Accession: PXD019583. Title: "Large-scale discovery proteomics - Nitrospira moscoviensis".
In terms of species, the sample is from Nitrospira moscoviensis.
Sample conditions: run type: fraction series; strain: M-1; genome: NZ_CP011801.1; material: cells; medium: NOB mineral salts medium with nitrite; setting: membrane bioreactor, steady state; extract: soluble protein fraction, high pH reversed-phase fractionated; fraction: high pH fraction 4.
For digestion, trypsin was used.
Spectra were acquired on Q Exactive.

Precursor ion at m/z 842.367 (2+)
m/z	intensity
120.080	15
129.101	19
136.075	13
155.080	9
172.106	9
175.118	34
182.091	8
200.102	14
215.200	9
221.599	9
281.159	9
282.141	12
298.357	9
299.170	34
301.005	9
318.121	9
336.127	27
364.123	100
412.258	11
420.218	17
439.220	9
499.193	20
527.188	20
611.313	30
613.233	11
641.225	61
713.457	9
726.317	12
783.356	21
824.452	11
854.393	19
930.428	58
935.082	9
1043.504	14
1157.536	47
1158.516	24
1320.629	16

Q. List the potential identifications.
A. [Gln->pyro-Glu]-QDHYNIFGDATTYR
Assignment confidence: very strong, 99%
Alternatives: none in contention

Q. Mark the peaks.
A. 364.123 = b(3); 641.225 = b(5); 930.428 = y(8); 1157.536 = y(10); 175.118 = y(1); 611.313 = y(5); 336.127 = a(3); 783.356 = y(7); 499.193 = a(4); 527.188 = b(4); 1320.629 = y(11); 120.080 = F immonium; 1043.504 = y(9); 136.075 = Y immonium; 613.233 = a(5); 439.220 = y(3)

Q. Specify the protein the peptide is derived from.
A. Putative Vitamin B12 transporter BtuB (NITMOv2_1830, A0A0K2GBC1), residues 421 to 434.

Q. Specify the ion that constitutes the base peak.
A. You are looking at b(3) at m/z 364.123, which corresponds to the first 3 residues (QDH), charge 1+.

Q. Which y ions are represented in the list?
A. y1, y3, y5, y7, y8, y9, y10 and y11.

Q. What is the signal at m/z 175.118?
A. Peak at m/z 175.118, assigned y(1): the last residue (R), charge 1+.